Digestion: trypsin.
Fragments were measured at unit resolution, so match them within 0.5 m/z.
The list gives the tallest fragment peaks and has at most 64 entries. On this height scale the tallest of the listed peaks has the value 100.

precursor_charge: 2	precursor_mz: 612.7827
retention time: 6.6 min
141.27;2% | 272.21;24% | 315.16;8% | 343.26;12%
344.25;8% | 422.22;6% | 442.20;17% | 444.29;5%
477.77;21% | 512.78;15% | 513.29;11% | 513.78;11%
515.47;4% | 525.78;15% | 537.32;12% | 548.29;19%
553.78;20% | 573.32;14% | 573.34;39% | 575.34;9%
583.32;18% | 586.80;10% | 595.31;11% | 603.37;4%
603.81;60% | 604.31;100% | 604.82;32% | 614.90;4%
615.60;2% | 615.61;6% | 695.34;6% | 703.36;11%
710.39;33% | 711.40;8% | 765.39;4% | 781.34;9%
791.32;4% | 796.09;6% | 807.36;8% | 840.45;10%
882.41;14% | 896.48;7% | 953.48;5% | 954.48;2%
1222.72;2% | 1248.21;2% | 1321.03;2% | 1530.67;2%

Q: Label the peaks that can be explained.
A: 272.21: y2 or b3; 343.26: y3; 444.29: y4; 512.78: y9²⁺; 525.78: b10²⁺; 548.29: y10²⁺; 573.34: y5; 603.81: precursor-H2O²⁺; 710.39: y6; 711.40: y6 13C; 781.34: b7; 882.41: b8

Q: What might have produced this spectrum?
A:
* EAANEHETAPR | 0.99

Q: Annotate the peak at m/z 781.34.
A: The peak at m/z 781.34 is the ion b7, which here means the first 7 residues (EAANEHE), charge 1+.